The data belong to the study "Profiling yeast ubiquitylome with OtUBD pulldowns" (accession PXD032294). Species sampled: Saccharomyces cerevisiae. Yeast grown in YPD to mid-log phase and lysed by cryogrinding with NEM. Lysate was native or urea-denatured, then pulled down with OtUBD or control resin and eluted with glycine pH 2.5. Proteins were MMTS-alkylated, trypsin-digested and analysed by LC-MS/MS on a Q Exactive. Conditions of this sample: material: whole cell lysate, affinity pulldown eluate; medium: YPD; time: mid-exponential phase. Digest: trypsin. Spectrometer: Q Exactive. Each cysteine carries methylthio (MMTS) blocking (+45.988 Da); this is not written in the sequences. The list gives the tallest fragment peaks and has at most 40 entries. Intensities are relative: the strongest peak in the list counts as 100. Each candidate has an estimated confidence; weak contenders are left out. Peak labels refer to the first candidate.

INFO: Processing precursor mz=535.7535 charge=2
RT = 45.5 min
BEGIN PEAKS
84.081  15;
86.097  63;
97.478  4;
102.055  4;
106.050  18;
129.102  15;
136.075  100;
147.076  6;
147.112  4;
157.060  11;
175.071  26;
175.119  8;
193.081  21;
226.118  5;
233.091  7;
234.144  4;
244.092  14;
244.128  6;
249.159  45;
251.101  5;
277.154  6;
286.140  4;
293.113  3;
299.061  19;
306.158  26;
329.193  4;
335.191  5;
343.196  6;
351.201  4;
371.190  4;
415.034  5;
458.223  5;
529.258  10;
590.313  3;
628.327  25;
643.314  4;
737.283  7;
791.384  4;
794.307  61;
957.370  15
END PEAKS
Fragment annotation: [(106.050, "y1 +S"), (193.081, "y2 +S"), (244.128, "b2 +DK"), (343.196, "b3 +V"), (458.223, "b4 +D"), (529.258, "b5 +A"), (628.327, "b6 +V"), (791.384, "b7 +Y"), (175.071, "y2-H2O"), (226.118, "b2-H2O"), (306.158, "b6-NH3^2"), (233.091, "internal-YS-H2O"), (251.101, "internal-YS"), (286.140, "internal-VDA"), (84.081, "Imm-K-NH3"), (136.075, "Imm-Y")]
Peptide matches:
* DKVDAVYSSS, probability 99%
Formula: C45H71N11O19 | Calculated mass: 1069.4928 Da | Precursor error: -0.3 ppm | Bond coverage: 8 of 9 | Protein's organism: Saccharomyces cerevisiae | Precursor neutral mass: 1069.492 Da | Residues the ladder does not order: D1-K2